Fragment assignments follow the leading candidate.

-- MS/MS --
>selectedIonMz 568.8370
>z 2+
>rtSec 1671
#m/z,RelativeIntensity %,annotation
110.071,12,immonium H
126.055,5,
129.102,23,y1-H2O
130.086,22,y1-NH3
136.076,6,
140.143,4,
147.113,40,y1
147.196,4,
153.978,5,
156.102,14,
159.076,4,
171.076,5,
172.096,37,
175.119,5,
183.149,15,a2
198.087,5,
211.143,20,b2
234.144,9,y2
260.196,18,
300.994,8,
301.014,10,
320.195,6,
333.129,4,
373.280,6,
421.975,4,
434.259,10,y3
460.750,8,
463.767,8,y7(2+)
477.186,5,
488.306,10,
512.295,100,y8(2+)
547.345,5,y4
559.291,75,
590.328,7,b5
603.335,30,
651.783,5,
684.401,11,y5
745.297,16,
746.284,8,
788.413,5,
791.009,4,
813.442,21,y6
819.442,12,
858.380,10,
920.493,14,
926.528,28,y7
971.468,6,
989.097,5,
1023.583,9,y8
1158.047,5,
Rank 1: LPLEHIK[+72.0211]SK - fairly confident, 90%
Chemical formula: C52H89N13O15
Mass error: -0.6 ppm
Share of listed intensity explained: 48%
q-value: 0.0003
Neutral mass: 1135.659 Da

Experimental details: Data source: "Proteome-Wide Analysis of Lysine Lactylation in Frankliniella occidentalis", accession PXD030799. The sample was sourced from Frankliniella sp. BIOUG14947-G11. Experimental condition: material: whole insect; extract: anti-lactyllysine immunoaffinity enrichment. enzyme=trypsin. The peptide ions were fragmented by HCD; the mass spectrometer was Q Exactive HF.